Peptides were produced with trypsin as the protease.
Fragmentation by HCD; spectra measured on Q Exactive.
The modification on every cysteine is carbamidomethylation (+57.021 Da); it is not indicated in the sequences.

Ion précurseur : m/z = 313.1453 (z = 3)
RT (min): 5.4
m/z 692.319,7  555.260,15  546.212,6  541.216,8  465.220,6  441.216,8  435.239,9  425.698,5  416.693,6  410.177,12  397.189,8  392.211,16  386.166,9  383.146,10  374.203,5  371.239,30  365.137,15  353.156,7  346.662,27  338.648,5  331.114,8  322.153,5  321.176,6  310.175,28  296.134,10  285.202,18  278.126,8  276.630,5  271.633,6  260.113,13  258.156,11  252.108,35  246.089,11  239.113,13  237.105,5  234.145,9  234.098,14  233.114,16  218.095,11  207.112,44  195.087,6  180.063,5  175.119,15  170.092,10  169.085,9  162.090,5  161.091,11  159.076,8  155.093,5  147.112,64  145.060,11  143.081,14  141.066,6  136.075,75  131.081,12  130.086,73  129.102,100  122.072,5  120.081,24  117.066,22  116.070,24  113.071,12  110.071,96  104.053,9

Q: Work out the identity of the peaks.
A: y1 = 147.112, y2 = 310.175, y3 = 441.216, y4 = 555.260, y5 = 692.319, y5 2+ = 346.662, y6 2+ = 397.189, y7 2+ = 425.698, b2 = 145.060, y1-H2O = 129.102, y1-NH3 = 130.086, y7-H2O 2+ = 416.693, a2 = 117.066, int. GT-CO = 131.081, int. GT-H2O = 141.066, int. GT = 159.076, int. NM-CO = 218.095, int. TH = 239.113, int. NM = 246.089, int. HN = 252.108, int. GTH-H2O = 278.126, int. GTH = 296.134, int. THN = 353.156, int. HNM = 383.146, int. GTHN = 410.177, int. HNMY = 546.212, M immonium = 104.053, H immonium = 110.071, Y immonium = 136.075

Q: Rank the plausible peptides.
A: SGTHNMYK, 99%

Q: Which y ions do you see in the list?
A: y1, y2, y3, y4, y5, y6 and y7.

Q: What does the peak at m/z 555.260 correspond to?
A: m/z 555.260: y4, the last 4 residues (NMYK), charge 1+.

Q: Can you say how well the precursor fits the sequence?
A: The deviation from the calculated m/z of 313.1447 is +1.8 ppm.

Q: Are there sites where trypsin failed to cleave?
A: Count: 0.